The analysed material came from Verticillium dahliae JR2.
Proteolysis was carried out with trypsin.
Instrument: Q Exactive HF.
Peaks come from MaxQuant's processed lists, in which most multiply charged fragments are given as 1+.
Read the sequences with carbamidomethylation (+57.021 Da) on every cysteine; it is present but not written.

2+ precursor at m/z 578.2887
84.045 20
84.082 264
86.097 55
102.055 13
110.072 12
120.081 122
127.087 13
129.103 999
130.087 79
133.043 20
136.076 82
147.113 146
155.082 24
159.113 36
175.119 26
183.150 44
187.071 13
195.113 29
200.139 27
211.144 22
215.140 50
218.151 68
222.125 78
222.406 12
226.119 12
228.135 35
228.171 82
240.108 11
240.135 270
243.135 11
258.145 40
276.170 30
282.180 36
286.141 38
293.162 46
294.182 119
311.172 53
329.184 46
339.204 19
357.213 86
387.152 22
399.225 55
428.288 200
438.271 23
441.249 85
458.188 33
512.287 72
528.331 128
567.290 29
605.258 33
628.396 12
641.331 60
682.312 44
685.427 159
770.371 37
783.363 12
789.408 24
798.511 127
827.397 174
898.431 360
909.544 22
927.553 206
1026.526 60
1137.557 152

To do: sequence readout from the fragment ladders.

With a charge of 2+, the precursor at m/z 578.2887 amounts to 1154.563 Da as a neutral molecule.

y series, read from the C-terminus, starting from water plus a proton (19.018):
y1 147.113: +128.095 = K
y2 294.182: +147.069 = F
y3 441.249: +147.067 = F
y4 512.287: +71.038 = A
y5 641.331: +129.044 = E
y6 770.371: +129.040 = E
y7 827.397: +57.026 = G
y8 898.431: +71.034 = A
y9 1026.526: +128.095 = K
Beyond the last y ion, up to the whole peptide (MH+): 129.04 = E

Reading the b ions from the N-terminus, with a proton (1.007) as the start:
b2 258.145: +257.138 = a gap, perhaps E + K, or R + T
b3 329.184: +71.039 = A

EKAGEEAFFK, calculated mass 1154.561 Da, is the peptide that was matched.

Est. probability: 99%
Peaks accounted for: Imm-E-H2O 84.045, Imm-K-NH3 84.082, a1 102.055, Imm-F 120.081, y1-H2O 129.103, y1-NH3 130.087, y1 147.113, b2-H2O 240.135, b2 258.145, y2-H2O 276.170, y2 294.182, b3-H2O 311.172, b3 329.184, int(AGEE) 387.152, y3 441.249, y4 512.287, y5 641.331, y6 770.371, y7 827.397, y8 898.431, y9 1026.526